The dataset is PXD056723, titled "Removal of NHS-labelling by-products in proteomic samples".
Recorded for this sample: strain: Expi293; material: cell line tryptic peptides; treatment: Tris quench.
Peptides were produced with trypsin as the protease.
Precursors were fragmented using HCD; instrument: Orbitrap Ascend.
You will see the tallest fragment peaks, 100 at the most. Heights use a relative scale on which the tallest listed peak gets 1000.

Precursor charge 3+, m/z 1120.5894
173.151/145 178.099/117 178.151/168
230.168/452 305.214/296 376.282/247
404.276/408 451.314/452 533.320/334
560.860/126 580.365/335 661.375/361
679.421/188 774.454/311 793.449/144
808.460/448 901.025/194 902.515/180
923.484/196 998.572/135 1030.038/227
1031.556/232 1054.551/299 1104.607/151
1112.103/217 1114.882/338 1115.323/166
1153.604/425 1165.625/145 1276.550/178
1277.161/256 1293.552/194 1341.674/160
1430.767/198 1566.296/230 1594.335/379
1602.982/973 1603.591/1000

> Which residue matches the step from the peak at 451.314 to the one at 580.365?
That is a gap of 129.051, so it matches glutamate (E) (residue mass 129.043).

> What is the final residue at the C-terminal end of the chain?
K, lysine.

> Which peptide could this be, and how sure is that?
[+304.2071]-VEQLGAEGNVEESQK[+304.2071]VMDEVEK[+304.2071]
Match confidence: 0.99

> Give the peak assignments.
376.28,a(1)
404.28,b(1)
451.31,y(1)
533.32,b(2)
580.37,y(2)
661.38,b(3)
679.42,y(3)
774.45,b(4)
793.45,y(8)^2+
808.46,y(4)
902.52,b(6)
923.48,y(5)
1030.04,y(12)^2+
1031.56,b(7)
1153.60,y(7)
1341.67,y(19)-NH3^2+